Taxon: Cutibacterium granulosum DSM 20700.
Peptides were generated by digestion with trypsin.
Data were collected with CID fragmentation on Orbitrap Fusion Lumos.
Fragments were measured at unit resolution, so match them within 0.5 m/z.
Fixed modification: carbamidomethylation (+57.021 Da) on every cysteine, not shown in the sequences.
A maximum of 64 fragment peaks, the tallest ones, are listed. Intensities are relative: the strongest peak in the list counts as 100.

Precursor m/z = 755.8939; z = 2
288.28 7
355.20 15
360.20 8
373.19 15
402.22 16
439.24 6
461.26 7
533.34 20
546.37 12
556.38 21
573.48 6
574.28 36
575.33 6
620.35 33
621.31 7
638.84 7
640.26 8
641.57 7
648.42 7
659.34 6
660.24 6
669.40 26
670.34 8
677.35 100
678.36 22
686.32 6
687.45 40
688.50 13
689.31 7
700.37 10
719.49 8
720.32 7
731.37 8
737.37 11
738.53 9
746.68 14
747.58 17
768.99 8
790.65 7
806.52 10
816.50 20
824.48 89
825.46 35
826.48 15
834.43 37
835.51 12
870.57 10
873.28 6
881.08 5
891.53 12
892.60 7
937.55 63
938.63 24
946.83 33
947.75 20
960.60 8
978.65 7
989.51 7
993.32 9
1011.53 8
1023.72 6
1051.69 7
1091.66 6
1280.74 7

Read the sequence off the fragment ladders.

The neutral mass calculated from the precursor m/z 755.8939 and charge 2+ is 1509.773 Da.

Beginning at water plus a proton (19.018), read the y ions from the C-terminus:
y2 288.28: +269.26 = a gap that fits L/I + R (order open)
y3 402.22: +113.94 = N
y4 533.34: +131.12 = M
y5 620.35: +87.01 = S
y6 677.35: +57.00 = G
y7 824.48: +147.13 = F
y8 937.55: +113.07 = L/I
y(n) 1280.74: +343.19 = a gap, left open
Last y ion to whole peptide (MH+): 230.04 = a gap that fits D + D, or E + T, or M + V (order open)

Reading from the N-terminal end, the b series starts at a proton (1.007):
b(n) 360.20: +359.19 = a gap, left open
b(n) 461.26: +101.06 = T
b(n) 574.28: +113.02 = L/I
b(n) 687.45: +113.17 = L/I
b(n) 834.43: +146.98 = F
b(n) 891.53: +57.10 = G
b(n) 978.65: +87.12 = S

From b 360.20, y 1280.74 and the neutral mass: 129.15 = E

Sequence with mass gaps: [230.04 Da]ETLLFGSMN[269.26 Da]. Leu and Ile weigh the same, so both are written L.

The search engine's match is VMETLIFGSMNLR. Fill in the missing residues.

230.04: VM, 230.109 by calculation
269.26: LR, 269.185 by calculation
The whole peptide comes to 1509.768 Da, against 1509.773 measured.

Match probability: 0.99
Interpreted peaks:
- y2+, 288.28
- b3+, 360.20
- y3+, 402.22
- b4+, 461.26
- y4+, 533.34
- a5+, 546.37
- b5-H2O+, 556.38
- b5+, 574.28
- b5+ iso1, 575.33
- y5+, 620.35
- y5+ iso1, 621.31
- y6-H2O+, 659.34
- b6-H2O+, 669.40
- b6-H2O+ iso1, 670.34
- y6+, 677.35
- y6+ iso1, 678.36
- b6+, 687.45
- b6+ iso1, 688.50
- prec-H2O++, 746.68
- a7+ or y7-H2O+, 806.52
- b7-H2O+, 816.50
- y7+, 824.48
- y7+ iso1, 825.46
- b7+, 834.43
- b7+ iso1, 835.51
- b8+, 891.53
- b8+ iso1, 892.60
- y8+, 937.55
- y8+ iso1, 938.63
- b9-H2O+, 960.60
- b9+, 978.65
- b10-H2O+, 1091.66
- y11+, 1280.74